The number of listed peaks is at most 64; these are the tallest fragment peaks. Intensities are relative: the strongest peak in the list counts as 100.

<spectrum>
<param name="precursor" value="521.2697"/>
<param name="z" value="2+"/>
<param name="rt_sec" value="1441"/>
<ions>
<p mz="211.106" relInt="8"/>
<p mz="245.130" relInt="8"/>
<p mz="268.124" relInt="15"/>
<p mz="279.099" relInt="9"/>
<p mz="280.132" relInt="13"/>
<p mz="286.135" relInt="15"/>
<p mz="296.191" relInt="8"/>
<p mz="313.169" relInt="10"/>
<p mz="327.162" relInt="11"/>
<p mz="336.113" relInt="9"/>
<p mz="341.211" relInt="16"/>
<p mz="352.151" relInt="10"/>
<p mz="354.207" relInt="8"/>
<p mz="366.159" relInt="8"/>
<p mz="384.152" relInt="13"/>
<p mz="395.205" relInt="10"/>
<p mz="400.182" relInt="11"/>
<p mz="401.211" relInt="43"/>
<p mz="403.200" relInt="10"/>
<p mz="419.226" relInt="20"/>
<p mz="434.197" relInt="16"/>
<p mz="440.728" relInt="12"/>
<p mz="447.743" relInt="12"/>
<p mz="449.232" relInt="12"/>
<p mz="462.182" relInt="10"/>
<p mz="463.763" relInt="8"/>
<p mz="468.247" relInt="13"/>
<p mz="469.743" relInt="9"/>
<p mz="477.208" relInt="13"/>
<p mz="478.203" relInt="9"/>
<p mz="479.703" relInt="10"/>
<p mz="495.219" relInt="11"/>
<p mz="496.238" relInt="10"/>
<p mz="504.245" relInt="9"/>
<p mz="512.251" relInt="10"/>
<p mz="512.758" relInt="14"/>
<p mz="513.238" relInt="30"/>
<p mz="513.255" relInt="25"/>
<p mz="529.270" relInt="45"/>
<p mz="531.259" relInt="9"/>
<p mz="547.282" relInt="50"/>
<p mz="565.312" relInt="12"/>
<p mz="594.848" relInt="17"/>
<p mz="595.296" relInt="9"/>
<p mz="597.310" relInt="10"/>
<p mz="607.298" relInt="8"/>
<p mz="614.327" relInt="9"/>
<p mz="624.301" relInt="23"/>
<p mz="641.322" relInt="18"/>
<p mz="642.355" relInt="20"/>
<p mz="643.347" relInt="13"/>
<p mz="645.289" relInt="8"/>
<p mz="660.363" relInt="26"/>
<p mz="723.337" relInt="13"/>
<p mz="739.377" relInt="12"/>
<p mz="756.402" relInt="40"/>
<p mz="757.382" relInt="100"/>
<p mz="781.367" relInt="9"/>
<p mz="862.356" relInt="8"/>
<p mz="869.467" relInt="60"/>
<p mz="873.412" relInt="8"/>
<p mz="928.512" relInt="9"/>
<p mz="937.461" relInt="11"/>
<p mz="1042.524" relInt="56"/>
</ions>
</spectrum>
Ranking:
1. DGLNLQGT[Dehydrated]NK, highly likely, 85%
Modified residues: dehydration on T8
Formula: C43H72N14O16
Monoisotopic mass: 1040.5251 Da
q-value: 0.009
Protein: YceI-like domain-containing protein (SAMN05444388_101123, A0A1M5FVS6)
Residues: 146-155
Order not shown by the fragments: G7-K10
Peak identities: 869.467 [y8], 529.270 [y5], 401.211 [y4], 756.402 [y7], 624.301 [b6-NH3], 642.355 [y6], 641.322 [b6], 268.124 [b3-H2O], 286.135 [b3], 512.758 [precursor-NH3^2], 739.377 [y7-NH3], 400.182 [b4], 327.162 [y3-NH3], 512.251 [y5-NH3], 313.169 [y6-NH3^2], 496.238 [b5-NH3], 463.763 [y9^2]

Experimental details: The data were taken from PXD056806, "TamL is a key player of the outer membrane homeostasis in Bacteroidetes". The sample material stems from Flavobacterium johnsoniae. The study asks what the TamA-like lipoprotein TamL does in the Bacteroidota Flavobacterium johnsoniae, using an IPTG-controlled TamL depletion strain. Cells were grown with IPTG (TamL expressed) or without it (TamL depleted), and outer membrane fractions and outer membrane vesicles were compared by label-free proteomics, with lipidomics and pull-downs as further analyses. Experimental condition: medium: CYE medium. enzyme=trypsin. The measurements were made on timsTOF Pro.